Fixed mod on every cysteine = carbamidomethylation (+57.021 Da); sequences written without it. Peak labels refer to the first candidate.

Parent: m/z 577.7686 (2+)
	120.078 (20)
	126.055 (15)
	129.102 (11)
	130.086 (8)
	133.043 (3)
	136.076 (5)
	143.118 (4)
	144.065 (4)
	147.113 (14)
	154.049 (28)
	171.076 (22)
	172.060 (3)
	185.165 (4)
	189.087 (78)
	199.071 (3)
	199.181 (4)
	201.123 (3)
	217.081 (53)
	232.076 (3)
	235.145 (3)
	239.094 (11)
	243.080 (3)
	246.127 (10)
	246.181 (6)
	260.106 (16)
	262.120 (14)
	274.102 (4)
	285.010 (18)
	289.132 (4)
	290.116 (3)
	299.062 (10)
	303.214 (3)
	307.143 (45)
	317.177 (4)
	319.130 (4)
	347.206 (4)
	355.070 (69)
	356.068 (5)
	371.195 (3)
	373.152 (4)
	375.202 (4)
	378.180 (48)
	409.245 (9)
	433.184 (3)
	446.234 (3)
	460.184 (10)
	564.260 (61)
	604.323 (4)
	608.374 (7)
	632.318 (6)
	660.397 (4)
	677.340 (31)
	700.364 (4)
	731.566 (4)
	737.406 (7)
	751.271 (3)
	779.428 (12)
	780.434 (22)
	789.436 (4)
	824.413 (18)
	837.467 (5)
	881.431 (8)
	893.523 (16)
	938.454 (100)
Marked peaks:
- y1 +K, 147.11
- y2 +C, 307.14
- y3 +A, 378.18
- y4 +W, 564.26
- y5 +L, 677.34
- y6 +F, 824.41
- y7 +G, 881.43
- y8 +G, 938.45
- b2 +SE, 217.08
- b3 +G, 274.10
- y1-H2O, 129.10
- y1-NH3, 130.09
- y2-H2O, 289.13
- y2-NH3, 290.12
- b2-H2O, 199.07
- b5-H2O, 460.18
- a2, 189.09
- internal AC, 232.08
- internal GGF, 262.12
- internal GGFL, 375.20
- immonium C(cam), 133.04
Candidate: SEGGFLWACK [0.99]
Mods: only the fixed ones | Formula: C52H75N13O15S | Error: +0.0 ppm | Matched intensity: 57% | Bond coverage: 8 of 9 | Protein match: Isocitrate dehydrogenase [NADP] (PF3D7_1345700, Q8I6T2) | Species: Plasmodium falciparum | Observed mass: 1153.523 Da | Stretches of unproven order: S1-E2

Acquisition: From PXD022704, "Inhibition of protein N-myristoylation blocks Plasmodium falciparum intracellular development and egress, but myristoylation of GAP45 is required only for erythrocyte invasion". The sample was prepared from Plasmodium falciparum 3D7. Experimental condition: strain: 3D7; material: schizont-stage parasites (saponin-lysed infected erythrocytes); treatment: vehicle (DMSO); time: 11 hours labelling, 34 to 45 hours post-invasion; medium: RPMI 1640 with Albumax II; extract: YnMyr-labelled proteins, neutravidin enriched. Proteolysis: trypsin. The instrument used was Q Exactive.